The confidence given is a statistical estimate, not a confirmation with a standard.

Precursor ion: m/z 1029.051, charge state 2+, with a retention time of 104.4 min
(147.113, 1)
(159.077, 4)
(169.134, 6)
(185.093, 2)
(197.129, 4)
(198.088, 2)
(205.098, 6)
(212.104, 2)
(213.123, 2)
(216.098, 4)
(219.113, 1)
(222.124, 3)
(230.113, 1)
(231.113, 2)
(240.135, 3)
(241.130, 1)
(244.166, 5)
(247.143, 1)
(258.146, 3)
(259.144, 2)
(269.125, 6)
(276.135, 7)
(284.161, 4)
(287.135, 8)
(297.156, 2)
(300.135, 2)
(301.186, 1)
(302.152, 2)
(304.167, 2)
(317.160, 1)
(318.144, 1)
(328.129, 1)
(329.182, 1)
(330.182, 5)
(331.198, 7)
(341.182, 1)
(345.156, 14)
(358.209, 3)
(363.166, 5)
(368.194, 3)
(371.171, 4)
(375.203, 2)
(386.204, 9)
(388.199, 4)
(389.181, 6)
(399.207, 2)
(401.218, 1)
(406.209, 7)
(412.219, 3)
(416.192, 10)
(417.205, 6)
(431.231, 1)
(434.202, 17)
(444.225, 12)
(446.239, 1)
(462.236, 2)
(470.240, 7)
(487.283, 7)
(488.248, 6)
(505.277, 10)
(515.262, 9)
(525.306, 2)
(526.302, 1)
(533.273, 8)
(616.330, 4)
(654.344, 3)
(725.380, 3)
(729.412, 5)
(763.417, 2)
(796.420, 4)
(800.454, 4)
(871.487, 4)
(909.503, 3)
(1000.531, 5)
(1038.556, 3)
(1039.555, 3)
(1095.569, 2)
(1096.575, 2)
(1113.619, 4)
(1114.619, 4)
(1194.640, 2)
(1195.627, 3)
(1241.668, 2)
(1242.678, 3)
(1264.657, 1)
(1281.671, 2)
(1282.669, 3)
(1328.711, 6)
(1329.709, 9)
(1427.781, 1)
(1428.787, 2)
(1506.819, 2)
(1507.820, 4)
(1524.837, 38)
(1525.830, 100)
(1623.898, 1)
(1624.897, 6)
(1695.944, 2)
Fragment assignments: y(1) 147.11, y(2) 244.17, y(3) 331.20, y(5) 487.28, y(6) 616.33, y(7) 729.41, y(8) 800.45, y(9) 871.49, y(10) 1000.53, y(11) 1113.62, y(12) 1241.67, y(14) 1427.78, y(15) 1524.84, y(16) 1623.90, b(2) 205.10, b(3) 276.14, b(4) 363.17, b(5) 434.20, b(6) 533.27, y(15)-H2O 1506.82, b(4)-H2O 345.16, b(5)-H2O 416.19, b(6)-H2O 515.26, b(11)-H2O 1039.56, a(5) 406.21, a(6) 505.28, int GAS-H2O 198.09, int ASA-H2O 212.10, int GAS 216.10, int ASA 230.11, int SAV-H2O 240.14, int SAV 258.15, int PVS 284.16, int GASA 287.14, int SQL 329.18, int GVSP 341.18, int PVSQ 412.22, int PVSQL 525.31, int PVSQLE 654.34, y(11) 13C 1114.62
Matches:
1) FGASAVPVSQLEAALEGVSPK (0.99)
PTMs: none
Elemental formula: C92H149N23O30
Share of listed intensity explained: 45%
Cleavages seen: 17 of 20

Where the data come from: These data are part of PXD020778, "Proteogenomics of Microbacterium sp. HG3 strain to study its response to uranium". Sample species: Microbacterium sp. Experimental condition: strain: HG3. Digestion: trypsin. Spectrometer: Q Exactive HF.